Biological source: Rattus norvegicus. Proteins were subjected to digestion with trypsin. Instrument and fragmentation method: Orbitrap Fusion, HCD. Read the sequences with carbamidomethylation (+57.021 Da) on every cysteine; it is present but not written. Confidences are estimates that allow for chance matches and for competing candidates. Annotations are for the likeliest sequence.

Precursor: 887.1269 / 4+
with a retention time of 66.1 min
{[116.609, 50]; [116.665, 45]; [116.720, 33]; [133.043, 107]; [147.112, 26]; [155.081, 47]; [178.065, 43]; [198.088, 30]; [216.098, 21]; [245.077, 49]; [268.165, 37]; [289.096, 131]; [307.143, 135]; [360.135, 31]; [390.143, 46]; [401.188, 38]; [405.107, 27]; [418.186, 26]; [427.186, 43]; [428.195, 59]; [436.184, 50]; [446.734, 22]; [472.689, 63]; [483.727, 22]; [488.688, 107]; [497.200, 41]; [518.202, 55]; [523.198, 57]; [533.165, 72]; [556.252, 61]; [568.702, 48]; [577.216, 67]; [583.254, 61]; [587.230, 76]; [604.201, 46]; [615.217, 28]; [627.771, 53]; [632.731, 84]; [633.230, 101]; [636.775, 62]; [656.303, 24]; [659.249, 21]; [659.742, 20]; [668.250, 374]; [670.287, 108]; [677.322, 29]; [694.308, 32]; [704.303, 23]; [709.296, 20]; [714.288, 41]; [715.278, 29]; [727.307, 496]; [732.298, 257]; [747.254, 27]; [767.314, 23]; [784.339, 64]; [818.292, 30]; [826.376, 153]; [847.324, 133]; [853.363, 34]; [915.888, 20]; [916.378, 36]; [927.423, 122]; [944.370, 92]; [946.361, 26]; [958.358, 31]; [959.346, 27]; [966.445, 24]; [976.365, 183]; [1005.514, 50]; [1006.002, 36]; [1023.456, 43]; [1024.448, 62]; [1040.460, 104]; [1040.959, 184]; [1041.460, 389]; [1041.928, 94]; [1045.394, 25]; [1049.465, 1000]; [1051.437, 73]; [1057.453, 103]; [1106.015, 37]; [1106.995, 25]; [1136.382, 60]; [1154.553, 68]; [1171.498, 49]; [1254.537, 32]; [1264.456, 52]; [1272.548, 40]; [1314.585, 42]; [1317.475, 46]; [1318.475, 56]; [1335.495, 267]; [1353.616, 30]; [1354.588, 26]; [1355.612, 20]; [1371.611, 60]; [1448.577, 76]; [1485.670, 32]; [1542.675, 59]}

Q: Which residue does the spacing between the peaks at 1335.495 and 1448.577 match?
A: The spacing of 113.082 matches leucine or isoleucine (L/I), whose residue mass is 113.084.

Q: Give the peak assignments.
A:
- imm(C(cam)), 133.043
- y1, 147.112
- internal-PG, 155.081
- internal-NT-H2O, 198.088
- internal-NT, 216.098
- internal-DE, 245.077
- internal-IPG, 268.165
- internal-CQ, 289.096
- y2, 307.143
- internal-ACQ, 360.135
- b4, 390.143
- internal-DEC, 405.107
- internal-PGLC, 428.195
- y3, 436.184
- b5, 518.202
- internal-DECQ, 533.165
- internal-PGLCQ, 556.252
- y4, 583.254
- b6-H2O, 615.217
- b6, 633.230
- y5, 670.287
- a7, 704.303
- y6-H2O, 709.296
- b7-H2O, 714.288
- b7-NH3, 715.278
- y6, 727.307
- b7, 732.298
- y7, 826.376
- b8, 847.324
- y16 2+, 915.888
- y8, 927.423
- b9-H2O, 958.358
- b9-NH3, 959.346
- b9, 976.365
- y9-H2O, 1023.456
- y9-NH3, 1024.448
- y19-H2O 2+, 1040.460
- y19-H2O 2+ iso1, 1040.959
- y9, 1041.460
- y19 2+, 1049.465
- y10, 1154.553
- b11, 1264.456
- y11, 1314.585
- b12-H2O, 1317.475
- b12-NH3, 1318.475
- b12, 1335.495
- b13, 1448.577
- y14, 1542.675

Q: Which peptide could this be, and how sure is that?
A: TGACQDVDECQAIPGLCQGGNCINTVGSFECK
Probability correct: 0.99

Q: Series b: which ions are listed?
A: b4, b5, b6, b7, b8, b9, b11, b12 and b13.

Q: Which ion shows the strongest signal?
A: At m/z 1049.465 the ion is y19 2+, which denotes the last 19 residues (PGLCQGGNCINTVGSFECK), charge 2+.

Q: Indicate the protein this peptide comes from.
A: Fibrillin-1 (Fbn1, A6HPX0), residues 241 to 272.